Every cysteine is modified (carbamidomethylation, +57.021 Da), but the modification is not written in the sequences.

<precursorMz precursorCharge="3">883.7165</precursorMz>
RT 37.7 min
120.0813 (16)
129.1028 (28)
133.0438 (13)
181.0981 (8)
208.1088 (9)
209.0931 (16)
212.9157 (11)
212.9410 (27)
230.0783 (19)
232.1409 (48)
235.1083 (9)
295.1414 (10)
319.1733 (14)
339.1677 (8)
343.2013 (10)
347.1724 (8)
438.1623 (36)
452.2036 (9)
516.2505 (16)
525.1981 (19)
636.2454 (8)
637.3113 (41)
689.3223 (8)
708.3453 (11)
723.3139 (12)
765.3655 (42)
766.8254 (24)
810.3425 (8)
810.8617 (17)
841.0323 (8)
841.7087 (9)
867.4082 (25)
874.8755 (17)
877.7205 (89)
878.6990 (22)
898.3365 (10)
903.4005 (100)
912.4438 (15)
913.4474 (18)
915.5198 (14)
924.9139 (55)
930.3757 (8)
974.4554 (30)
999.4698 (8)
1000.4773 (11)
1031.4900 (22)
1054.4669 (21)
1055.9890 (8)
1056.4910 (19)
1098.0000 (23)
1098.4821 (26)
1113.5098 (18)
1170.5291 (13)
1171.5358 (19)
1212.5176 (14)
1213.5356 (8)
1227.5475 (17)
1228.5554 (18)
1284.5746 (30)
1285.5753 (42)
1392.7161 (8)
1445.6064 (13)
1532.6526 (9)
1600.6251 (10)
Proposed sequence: QPGGDSCVDLNECSVKPGICEN[Deamidated]GR
ID confidence: 99%
Other candidates: none
PTMs: deamidation on N22
Chemical formula: C104H169N33O42S3
Precursor error: +0.4 ppm
Share of listed intensity explained: 49%
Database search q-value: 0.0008
Source protein: Fibrillin-1 (fbn1, A0AC58HW06)
Residues: 2324-2347
Precursor neutral mass: 2648.128 Da
Residues the ladder does not order: G3-D5, N11-E12, C13-V15, P17-I19, C20-E21, G23-R24
Fragment ions: Imm-C(cam) 133.0438 | b2-H2O+ 208.1088 | b2-NH3+ 209.0931 | internal GGD 230.0783 | y2+ 232.1409 | y3+ 347.1724 | b5-NH3+ 438.1623 | y8++ 452.2036 | y9++ 516.2505 | b6-NH3+ 525.1981 | y5+ 636.2454 | y12++ 689.3223 | y14++ 810.8617 | y23+++ 841.0323 | y15++ 867.4082 | prec-H2O+++ 877.7205 | b9-H2O+ 898.3365 | y8+ 903.4005 | y16++ 924.9139 | y17++ 974.4554 | y9+ 1031.4900 | y18++ 1054.4669 | y19++ 1098.0000 | y22++ 1212.5176 | b15-H2O+ 1600.6251

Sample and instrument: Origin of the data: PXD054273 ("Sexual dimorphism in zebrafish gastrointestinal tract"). organism=Danio rerio. Conditions of this sample: material: gastrointestinal tract. The peptides come from proteins digested with trypsin. Acquired on Q Exactive HF with HCD.